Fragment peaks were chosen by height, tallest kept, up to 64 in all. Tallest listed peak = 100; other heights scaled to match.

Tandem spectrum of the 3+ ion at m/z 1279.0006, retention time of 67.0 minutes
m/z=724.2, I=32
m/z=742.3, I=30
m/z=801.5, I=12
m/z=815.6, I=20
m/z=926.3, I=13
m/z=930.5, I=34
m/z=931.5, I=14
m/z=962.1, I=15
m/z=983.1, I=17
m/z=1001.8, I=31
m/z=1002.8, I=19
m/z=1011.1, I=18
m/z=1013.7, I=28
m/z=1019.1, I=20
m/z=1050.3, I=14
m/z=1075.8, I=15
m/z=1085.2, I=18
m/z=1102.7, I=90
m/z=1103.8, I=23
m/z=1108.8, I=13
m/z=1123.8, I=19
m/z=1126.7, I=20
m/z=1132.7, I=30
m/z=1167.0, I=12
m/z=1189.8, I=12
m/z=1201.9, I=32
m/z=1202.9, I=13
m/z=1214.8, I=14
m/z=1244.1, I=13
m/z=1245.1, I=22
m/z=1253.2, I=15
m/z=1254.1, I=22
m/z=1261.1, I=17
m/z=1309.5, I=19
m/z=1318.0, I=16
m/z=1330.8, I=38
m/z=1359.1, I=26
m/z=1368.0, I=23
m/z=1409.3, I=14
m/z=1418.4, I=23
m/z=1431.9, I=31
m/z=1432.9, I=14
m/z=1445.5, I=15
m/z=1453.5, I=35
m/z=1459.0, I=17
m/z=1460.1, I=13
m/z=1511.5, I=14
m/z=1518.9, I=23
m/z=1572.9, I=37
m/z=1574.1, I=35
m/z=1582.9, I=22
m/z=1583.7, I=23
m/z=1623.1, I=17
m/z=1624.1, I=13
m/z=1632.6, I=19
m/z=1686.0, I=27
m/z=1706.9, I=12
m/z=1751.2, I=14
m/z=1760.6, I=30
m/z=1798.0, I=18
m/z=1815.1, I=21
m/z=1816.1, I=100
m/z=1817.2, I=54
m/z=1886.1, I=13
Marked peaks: {"y7": 801.5, "y8": 930.5, "y9": 1001.8, "y10": 1102.7, "y11": 1201.9, "y12": 1330.8, "y13": 1459.0, "y14": 1572.9, "y15": 1686.0, "y16": 1815.1, "y17": 1886.1, "b8": 815.6, "b10": 1013.7, "b16": 1623.1, "b18²⁺": 926.3, "b20²⁺": 1011.1, "b21²⁺": 1075.8, "b24²⁺": 1253.2, "b25²⁺": 1318.0, "b28²⁺": 1453.5, "y16-NH3": 1798.0, "y8+i": 931.5, "y9+i": 1002.8, "y10+i": 1103.8, "y11+i": 1202.9, "y13+i": 1460.1, "y14+i": 1574.1, "b16+i": 1624.1}
Match: LNGGAM(ox)RVPTPNVSLVDLVAELNQEVTAEE(cam)VNAALK
Assignment confidence: 0.30
Next best: LNGGAM(ox)RVPTPNVSLVDLVAELNQEVTAE(cam)EVNAALK [0.05]

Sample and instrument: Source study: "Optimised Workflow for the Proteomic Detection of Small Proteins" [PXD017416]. Origin (species): Bacillus subtilis subsp. subtilis str. 168. Digestion enzyme: trypsin. MS2 fragmentation method: CID. Fragments were measured at unit resolution, so match them within 0.5 m/z.